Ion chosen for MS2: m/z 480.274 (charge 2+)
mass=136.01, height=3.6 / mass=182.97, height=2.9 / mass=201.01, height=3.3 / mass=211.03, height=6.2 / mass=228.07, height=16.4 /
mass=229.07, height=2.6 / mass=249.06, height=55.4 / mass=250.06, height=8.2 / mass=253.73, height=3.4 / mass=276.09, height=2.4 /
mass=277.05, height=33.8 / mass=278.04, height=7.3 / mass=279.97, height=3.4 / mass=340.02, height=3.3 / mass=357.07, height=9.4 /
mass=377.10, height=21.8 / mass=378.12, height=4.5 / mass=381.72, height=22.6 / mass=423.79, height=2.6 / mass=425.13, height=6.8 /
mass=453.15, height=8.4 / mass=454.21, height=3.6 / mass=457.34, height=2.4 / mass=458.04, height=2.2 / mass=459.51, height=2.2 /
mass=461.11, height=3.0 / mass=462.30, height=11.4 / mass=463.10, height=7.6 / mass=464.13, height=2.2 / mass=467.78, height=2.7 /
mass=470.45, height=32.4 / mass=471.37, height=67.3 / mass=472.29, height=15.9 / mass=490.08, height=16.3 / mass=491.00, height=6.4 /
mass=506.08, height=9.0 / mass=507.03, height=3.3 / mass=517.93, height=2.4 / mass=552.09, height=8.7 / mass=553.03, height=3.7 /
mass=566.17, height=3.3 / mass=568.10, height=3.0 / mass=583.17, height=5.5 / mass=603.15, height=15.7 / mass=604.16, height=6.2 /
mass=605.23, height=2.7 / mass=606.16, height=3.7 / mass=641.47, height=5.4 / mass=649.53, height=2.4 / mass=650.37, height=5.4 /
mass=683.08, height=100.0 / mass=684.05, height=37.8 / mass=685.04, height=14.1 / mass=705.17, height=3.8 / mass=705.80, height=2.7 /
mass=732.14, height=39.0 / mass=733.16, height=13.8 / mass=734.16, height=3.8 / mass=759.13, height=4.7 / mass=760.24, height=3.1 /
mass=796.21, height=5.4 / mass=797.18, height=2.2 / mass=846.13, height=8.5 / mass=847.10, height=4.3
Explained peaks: 471.37 parent-H2O 2+; 732.14 y6; 377.10 y3; 228.07 b2; 490.08 y4; 603.15 y5; 733.16 y6 isotope; 357.07 b3; 846.13 y7; 453.15 b4-NH3; 491.00 y4 isotope; 211.03 b2-NH3; 604.16 y5 isotope; 583.17 b5; 796.21 b7-NH3; 378.12 y3 isotope; 847.10 y7 isotope; 340.02 b3-NH3; 566.17 b5-NH3; 276.09 y2; 797.18 b7-NH3 isotope
Candidates, best first: {"LNELLTEK": "secure"}
Formula: C42H74N10O15; Measured neutral mass: 958.533 Da

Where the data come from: The digesting enzyme was trypsin. The technique used to fragment the peptides was CID. Low-resolution MS/MS; allow 0.5 m/z on fragment masses.